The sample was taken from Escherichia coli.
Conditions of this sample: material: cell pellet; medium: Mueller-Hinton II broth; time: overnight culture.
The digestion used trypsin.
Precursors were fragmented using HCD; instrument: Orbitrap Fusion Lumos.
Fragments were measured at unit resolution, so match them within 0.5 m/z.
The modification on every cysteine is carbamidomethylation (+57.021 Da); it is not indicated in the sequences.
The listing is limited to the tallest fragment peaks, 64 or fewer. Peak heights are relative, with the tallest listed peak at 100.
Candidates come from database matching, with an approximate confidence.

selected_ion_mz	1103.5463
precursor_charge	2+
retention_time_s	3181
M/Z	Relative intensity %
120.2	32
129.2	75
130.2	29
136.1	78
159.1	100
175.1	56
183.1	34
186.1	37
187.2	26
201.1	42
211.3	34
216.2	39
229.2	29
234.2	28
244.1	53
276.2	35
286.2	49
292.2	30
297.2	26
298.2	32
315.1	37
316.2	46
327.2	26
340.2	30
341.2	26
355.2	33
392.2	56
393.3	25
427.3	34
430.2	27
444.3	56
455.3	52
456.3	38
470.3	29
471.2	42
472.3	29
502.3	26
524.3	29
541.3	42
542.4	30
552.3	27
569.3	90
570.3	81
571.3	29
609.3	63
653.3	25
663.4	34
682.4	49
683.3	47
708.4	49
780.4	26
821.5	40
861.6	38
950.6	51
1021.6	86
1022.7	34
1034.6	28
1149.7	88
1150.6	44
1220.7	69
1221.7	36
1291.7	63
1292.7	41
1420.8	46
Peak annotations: y1 +R 175.1, y5 609.3, y6 +V 708.4, y7 +I 821.5, y8 +E 950.6, y9 +A 1021.6, y10 +K 1149.7, y11 +A 1220.7, y12 +A 1291.7, y13 +E 1420.8, b2 +VE 229.2, b3 +G 286.2, b4 +W 472.3, b2-18 211.3, a2 201.1, a4 444.3, imm F 120.2, imm W 159.1, y9+i 1022.7, y10+i 1150.6, y11+i 1221.7, y12+i 1292.7
Interpretation: VEGWENAEAAKAEIVASFER
Conf.: very strong, 99%
Modifications: none
Formula: C97H148N26O33
Theoretical neutral mass: 2205.0702 Da
Precursor mass error: +3.6 ppm
Bonds covered: 13 of 19
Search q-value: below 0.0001
Protein match: Inorganic pyrophosphatase (ppa, P0A7B0)
Residues: 153-172
Measured neutral mass: 2205.078 Da
Order taken from the database: V1-E2, E5-A7, A16-E19